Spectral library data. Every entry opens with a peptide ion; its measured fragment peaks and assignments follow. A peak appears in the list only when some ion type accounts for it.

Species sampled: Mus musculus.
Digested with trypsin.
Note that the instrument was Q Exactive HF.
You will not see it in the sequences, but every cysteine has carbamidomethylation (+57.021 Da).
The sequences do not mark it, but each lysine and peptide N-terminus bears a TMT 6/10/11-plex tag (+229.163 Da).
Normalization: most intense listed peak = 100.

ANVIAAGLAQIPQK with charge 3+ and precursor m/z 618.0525
143.118: 5 <GL-CO internal>
157.133: 1 <IA-CO internal>
171.113: 4 <GL internal>
185.129: 4 <IA internal>
198.124: 2 <PQ-CO internal>
200.103: 14 <AQ internal>
211.145: 1 <IP internal>
214.155: 6 <QI-CO internal>
226.119: 17 <PQ internal>
230.170: 75 <cleaved tag>
242.150: 4 <QI internal>
244.157: 1 <y2-NH3 2+>
273.212: 6 <a1>
292.683: 2 <y3-NH3 2+>
301.197: 12 <y3 2+>
301.207: 15 <b1>
313.187: 4 <LAQ internal>
359.248: 1 <y1-NH3>
376.276: 100 <y1>
415.250: 17 <b2>
486.324: 17 <a3>
487.308: 12 <y2-NH3>
504.335: 26 <y2>
514.319: 53 <b3>
599.408: 2 <a4>
601.387: 92 <y3>
627.403: 39 <b4>
670.444: 1 <a5>
698.440: 43 <b5>
714.470: 6 <y4>
769.476: 18 <b6>
826.498: 76 <b7>
911.588: 2 <a8>
939.582: 7 <b8>
1010.622: 7 <b9>
Est. probability: 99%

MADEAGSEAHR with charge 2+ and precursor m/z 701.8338
158.092: 17 <y1-NH3>
175.119: 90 <y1>
209.103: 20 <AH internal>
230.170: 100 <cleaved tag>
295.151: 6 <y2-NH3>
312.178: 5 <y2>
333.216: 17 <a1>
361.210: 37 <b1>
366.188: 6 <y3-NH3>
383.214: 23 <y3>
432.249: 6 <b2>
547.275: 39 <b3>
656.311: 7 <y6>
676.318: 24 <b4>
727.347: 8 <y7>
804.376: 7 <b6>
856.390: 30 <y8>
863.412: 5 <a7>
891.409: 6 <b7>
1002.438: 6 <b8-H2O>
1020.449: 19 <b8>
Est. probability: 99%

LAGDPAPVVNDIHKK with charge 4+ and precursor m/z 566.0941
230.170: 100 <cleaved tag>
268.165: 2 <APV internal>
315.259: 3 <a1>
329.145: 2 <VND internal>
343.254: 11 <b1>
367.269: 7 <y2 2+>
376.276: 49 <y1>
414.291: 6 <b2>
435.800: 14 <y3 2+>
471.313: 12 <b3>
492.342: 17 <y4 2+>
549.854: 3 <y5 2+>
586.340: 98 <b4>
598.364: 2 <y6-NH3 2+>
606.877: 13 <y6 2+>
656.411: 18 <y7 2+>
683.392: 8 <b5>
705.944: 2 <y8 2+>
706.445: 2 <y8 2+ isotope>
726.436: 7 <a6>
733.533: 2 <y2>
754.430: 26 <b6>
754.472: 6 <y9 2+>
754.971: 6 <y9 2+ isotope>
870.592: 3 <y3>
Est. probability: 99%

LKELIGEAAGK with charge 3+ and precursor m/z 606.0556
230.170: 100 <cleaved tag>
240.098: 1 <GEA-H2O internal>
258.109: 4 <GEA internal>
315.259: 6 <a1>
343.254: 11 <b1>
350.760: 4 <b2 2+>
376.276: 37 <y1>
415.281: 50 <b3 2+>
433.297: 24 <y2>
471.822: 18 <b4 2+>
487.307: 5 <y3-NH3>
504.335: 20 <y3>
528.365: 4 <b5 2+>
556.876: 11 <b6 2+>
575.372: 13 <y4>
621.397: 13 <b7 2+>
656.916: 2 <b8 2+>
700.512: 2 <b2>
704.413: 2 <y5>
761.436: 21 <y6>
829.555: 7 <b3>
874.520: 7 <y7>
942.638: 5 <b4>
987.602: 2 <y8>
1241.783: 2 <b7>
Est. probability: 99%